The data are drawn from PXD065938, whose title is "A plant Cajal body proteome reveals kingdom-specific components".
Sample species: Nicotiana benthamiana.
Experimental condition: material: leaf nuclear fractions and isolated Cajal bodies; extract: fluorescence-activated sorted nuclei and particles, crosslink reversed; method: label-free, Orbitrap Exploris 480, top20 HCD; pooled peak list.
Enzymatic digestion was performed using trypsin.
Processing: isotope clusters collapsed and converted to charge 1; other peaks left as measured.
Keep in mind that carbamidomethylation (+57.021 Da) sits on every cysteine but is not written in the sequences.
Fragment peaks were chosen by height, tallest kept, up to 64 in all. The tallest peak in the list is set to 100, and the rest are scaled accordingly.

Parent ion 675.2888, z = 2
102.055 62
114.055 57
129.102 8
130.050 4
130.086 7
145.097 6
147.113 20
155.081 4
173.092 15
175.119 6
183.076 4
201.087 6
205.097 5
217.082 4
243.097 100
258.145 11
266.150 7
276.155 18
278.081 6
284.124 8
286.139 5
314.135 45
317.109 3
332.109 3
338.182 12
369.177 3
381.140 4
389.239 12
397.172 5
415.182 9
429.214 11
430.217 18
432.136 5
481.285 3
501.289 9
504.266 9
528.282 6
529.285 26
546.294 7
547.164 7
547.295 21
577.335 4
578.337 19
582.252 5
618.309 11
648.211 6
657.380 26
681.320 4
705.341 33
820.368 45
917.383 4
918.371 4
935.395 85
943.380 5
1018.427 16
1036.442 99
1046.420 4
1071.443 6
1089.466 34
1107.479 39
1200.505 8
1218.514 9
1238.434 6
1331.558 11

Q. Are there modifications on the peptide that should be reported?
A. Yes. Reportable: acetylation on the N-terminus.

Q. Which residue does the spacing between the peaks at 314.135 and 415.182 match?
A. The distance between the peaks is 101.047, which fits the residue mass of threonine (T), 101.048.

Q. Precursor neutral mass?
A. By the relation M = (m/z − 1.00728) × 2, M is 1348.563 Da.

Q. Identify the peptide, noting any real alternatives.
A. (ac)-AEATDDSNDIEK (99%)

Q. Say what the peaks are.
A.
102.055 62 Imm-E
114.055 57 b1
129.102 8 y1-18
130.050 4 unknown
130.086 7 y1-17
145.097 6 AT-28 internal
147.113 20 y1
155.081 4 AT-18 internal
173.092 15 AT internal
175.119 6 unknown
183.076 4 EA-18 internal
201.087 6 EA internal
205.097 5 unknown
217.082 4 TD internal
243.097 100 b2
258.145 11 y2-18
266.150 7 unknown
276.155 18 y2
278.081 6 unknown
284.124 8 unknown
286.139 5 a3
314.135 45 b3
317.109 3 DSN internal
332.109 3 TDD internal
338.182 12 unknown
369.177 3 unknown
381.140 4 unknown
389.239 12 y3
397.172 5 b4-18
415.182 9 b4
429.214 11 unknown
430.217 18 unknown
432.136 5 DDSN internal
481.285 3 unknown
501.289 9 unknown
504.266 9 y4
528.282 6 unknown
529.285 26 unknown
546.294 7 unknown
547.164 7 unknown
547.295 21 unknown
577.335 4 unknown
578.337 19 unknown
582.252 5 unknown
618.309 11 y5
648.211 6 unknown
657.380 26 unknown
681.320 4 unknown
705.341 33 y6
820.368 45 y7
917.383 4 y8-18
918.371 4 y8-17
935.395 85 y8
943.380 5 unknown
1018.427 16 y9-18
1036.442 99 y9
1046.420 4 unknown
1071.443 6 unknown
1089.466 34 y10-18
1107.479 39 y10
1200.505 8 unknown
1218.514 9 y11-18
1238.434 6 unknown
1331.558 11 unknown